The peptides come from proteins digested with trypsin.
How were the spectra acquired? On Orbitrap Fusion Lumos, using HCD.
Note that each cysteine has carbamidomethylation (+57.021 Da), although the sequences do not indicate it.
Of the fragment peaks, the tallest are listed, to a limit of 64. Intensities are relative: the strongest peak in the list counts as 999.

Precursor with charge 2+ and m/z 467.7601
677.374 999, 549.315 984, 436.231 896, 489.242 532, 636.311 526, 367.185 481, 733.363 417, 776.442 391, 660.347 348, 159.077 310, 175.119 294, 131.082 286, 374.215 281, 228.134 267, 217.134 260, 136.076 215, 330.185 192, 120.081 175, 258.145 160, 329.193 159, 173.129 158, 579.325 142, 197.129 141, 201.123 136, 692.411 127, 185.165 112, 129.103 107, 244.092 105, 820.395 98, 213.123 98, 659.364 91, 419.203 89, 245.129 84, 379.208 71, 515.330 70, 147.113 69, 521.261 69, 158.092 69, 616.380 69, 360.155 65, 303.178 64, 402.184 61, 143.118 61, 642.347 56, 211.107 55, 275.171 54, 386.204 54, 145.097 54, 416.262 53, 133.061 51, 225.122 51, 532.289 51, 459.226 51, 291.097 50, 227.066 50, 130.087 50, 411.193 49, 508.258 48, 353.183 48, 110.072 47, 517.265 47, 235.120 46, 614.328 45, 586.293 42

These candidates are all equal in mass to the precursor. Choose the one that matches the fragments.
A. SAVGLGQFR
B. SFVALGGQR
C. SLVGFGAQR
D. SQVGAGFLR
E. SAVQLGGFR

Choice E (SAVQLGGFR). Matched b and y fragment ions: 5 for A, 2 for B, 4 for C, 1 for D and 9 for E.

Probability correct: 99%
Interpreted peaks: 175.119 y1 +R, 379.208 y3 +GF, 436.231 y4 +G, 549.315 y5 +L, 677.374 y6 +Q, 776.442 y7 +V, 159.077 b2 +SA, 258.145 b3 +V, 386.204 b4 +Q, 158.092 y1-NH3, 419.203 y4-NH3, 532.289 y5-NH3, 660.347 y6-NH3, 131.082 a2, 228.134 internal VQ, 120.081 immonium F